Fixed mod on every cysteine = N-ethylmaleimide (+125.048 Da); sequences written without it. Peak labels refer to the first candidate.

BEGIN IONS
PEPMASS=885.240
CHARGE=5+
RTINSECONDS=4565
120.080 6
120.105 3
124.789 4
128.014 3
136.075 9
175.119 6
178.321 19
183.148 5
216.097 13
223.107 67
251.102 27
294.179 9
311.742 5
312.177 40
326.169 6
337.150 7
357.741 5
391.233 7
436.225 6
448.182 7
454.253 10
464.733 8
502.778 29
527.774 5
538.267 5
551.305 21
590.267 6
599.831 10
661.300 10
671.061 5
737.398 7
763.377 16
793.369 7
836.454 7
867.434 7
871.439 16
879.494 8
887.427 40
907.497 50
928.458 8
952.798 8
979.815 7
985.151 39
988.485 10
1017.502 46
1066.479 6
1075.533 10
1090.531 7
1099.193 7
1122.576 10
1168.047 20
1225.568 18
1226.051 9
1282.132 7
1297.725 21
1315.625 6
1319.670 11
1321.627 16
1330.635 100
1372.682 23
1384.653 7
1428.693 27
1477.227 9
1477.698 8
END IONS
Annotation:
imm F 120.080
imm Y 136.075
y(1) 175.119
int(SQ) 216.097
a(2) 223.107
b(2) 251.102
int(PPV) 294.179
y(2) 312.177
int(PEV) 326.169
int(PPPV) 391.233
y(7)++ 436.225
b(4)-H2O 448.182
y(8)++ 464.733
y(9)++ 538.267
y(4) 590.267
y(5) 661.300
y(7) 871.439
y(23)+++ 887.427
y(8) 928.458
y(25)+++ 952.798
y(26)+++ 985.151
y(27)+++ 1017.502
y(9) 1075.533
y(20)++ 1168.047
y(21)++ 1225.568
y(36)+++ 1319.670
y(23)-H2O++ 1321.627
y(23)++ 1330.635
b(13) 1372.682
y(25)++ 1428.693
y(26)++ 1477.227
Possible identities:
1. SYSQPSAVRPEVAPPPVPLDYNLRPMQQGGDFGPLAYDHR (good)
Chemical formula: C198H297N55O59S
Intensity explained: 65%
Backbone bonds with an ion: 15 of 39
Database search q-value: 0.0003
Measured neutral mass: 4421.164 Da

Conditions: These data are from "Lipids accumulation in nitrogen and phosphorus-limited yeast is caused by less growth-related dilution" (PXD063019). The study covers Yarrowia lipolytica and Rhodotorula toruloides. Sample details: strain: IFO0880; material: cells; method: label-free data-dependent acquisition, Orbitrap Fusion Lumos. Protease for the digest: trypsin. MS/MS fragmentation: HCD.